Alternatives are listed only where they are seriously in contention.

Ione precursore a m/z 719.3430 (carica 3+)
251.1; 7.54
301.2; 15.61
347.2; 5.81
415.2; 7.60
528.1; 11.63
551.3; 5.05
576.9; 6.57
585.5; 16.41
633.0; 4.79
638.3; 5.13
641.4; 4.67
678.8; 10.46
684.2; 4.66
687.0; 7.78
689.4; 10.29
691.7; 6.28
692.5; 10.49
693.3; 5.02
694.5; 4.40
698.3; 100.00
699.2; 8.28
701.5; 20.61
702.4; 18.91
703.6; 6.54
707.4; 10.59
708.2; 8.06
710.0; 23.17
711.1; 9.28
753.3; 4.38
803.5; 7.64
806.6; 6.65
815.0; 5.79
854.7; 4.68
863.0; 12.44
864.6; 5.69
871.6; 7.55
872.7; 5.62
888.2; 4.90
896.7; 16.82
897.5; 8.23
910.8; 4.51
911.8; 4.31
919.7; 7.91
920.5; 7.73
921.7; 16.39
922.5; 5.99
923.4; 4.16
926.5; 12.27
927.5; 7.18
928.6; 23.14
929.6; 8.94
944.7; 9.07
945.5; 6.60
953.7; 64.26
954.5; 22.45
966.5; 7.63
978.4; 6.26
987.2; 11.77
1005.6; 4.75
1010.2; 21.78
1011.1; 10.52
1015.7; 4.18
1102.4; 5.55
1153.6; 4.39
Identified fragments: y3 +PGK 301.2 | y4 +N 415.2 | y6 +LL 641.4 | y9 +GNN 926.5 | y11 2+ +DK 585.5 | y15 2+ 803.5 | y16 2+ +W 896.7 | y17 2+ +N 953.7 | y18 2+ +L 1010.2 | b2 +HL 251.1 | b4 +NW 551.3 | b5 +S 638.3 | b8 +M(+15.99)SD 987.2 | b9 +D 1102.4 | b12 2+ +KGN 701.5 | b14 2+ +NL 815.0 | b15 2+ +L 871.6 | b16 2+ +N 928.6 | b18 2+ +PG 1005.6 | b3-H2O 347.2 | y10 2+ or y5 528.1 | y9 iso1 927.5
Best match: HLNWSM(+15.99)SDDKGNNLLNPGK
Estimated probability: 0.99
Lower-ranked matches: nothing close
Mods: oxidation on M6; Elemental formula: C91H142N28O31S; Error: -2.1 ppm; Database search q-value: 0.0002; Measured neutral mass: 2155.007 Da

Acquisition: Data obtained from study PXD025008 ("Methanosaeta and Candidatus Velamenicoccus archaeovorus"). Recorded for this sample: run type: fraction series; organism: Methanosaeta and Candidatus Velamenicoccus archaeovorus (enrichment culture); material: cells; medium: methanogenic medium with limonene as carbon source; extract: 10 000 S pellet (10kS cells); fraction: gel slice 02. Enzymatic digestion was performed using trypsin. Acquisition details: instrument LTQ Orbitrap Velos, fragmentation CID. Fragments were measured at unit resolution, so match them within 0.5 m/z.